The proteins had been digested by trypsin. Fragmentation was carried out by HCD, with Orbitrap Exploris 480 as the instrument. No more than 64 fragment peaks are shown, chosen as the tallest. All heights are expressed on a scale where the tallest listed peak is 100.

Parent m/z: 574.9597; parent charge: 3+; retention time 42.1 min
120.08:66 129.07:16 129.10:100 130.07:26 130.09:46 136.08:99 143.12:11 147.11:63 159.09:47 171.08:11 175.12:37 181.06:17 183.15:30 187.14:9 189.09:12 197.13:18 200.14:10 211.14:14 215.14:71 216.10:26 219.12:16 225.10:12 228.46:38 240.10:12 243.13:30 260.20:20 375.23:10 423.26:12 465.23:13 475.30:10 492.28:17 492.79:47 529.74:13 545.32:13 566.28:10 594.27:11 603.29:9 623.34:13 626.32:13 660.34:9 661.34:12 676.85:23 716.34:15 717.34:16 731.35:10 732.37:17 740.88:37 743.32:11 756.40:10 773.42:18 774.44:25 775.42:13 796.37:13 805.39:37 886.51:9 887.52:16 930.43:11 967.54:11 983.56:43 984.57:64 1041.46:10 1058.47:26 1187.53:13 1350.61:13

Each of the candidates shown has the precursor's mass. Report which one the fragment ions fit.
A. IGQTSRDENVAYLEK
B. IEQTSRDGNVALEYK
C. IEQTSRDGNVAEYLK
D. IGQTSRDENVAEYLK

IEQTSRDGNVAEYLK, listed as C.

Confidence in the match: 0.99
Assignments:
129.10	y1-H2O
130.09	y1-NH3
136.08	imm. Y
147.11	y1
215.14	a2
243.13	b2
260.20	y2
423.26	y3
623.34	y5
626.32	y11 2+
676.85	y12 2+
732.37	y13-NH3 2+
740.88	y13 2+
805.39	y14 2+